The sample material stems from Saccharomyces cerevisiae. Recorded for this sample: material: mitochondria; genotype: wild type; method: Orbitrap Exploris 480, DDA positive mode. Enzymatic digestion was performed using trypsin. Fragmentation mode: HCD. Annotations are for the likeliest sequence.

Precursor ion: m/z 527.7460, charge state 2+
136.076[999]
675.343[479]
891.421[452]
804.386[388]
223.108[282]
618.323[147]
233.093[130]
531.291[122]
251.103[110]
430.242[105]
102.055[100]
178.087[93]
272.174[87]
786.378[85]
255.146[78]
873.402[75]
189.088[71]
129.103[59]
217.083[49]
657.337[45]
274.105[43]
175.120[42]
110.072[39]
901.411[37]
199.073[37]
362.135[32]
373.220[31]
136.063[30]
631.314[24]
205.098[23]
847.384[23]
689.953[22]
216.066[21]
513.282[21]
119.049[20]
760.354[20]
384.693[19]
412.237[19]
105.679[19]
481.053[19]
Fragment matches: y1+ +R at 175.120; y2+ +P at 272.174; y3+ +T at 373.220; y4+ +G at 430.242; y5+ +T at 531.291; y6+ +S at 618.323; y7+ +G at 675.343; y8+ +E at 804.386; y9+ +S at 891.421; b2+ +YS at 251.103; y2-NH3+ at 255.146; y5-H2O+ at 513.282; y7-H2O+ at 657.337; y8-H2O+ at 786.378; y9-H2O+ at 873.402; b2-H2O+ at 233.093; b3-H2O+ at 362.135; a2+ at 223.108; internal ST at 189.088; internal SE-H2O at 199.073; internal SE at 217.083; internal SEG at 274.105; Imm-E at 102.055; Imm-Y at 136.076
Possible peptides: {"YSEGSTGTPR": 0.99}
Formula: C43H67N13O18; Precursor mass error: +4.5 ppm; Backbone bonds with an ion: 9 of 9; Protein match: F(1)-ATPase inhibitor IF(1), mitochondrial (INH1, P01097); Protein positions: 22-31; Stretches of unproven order: none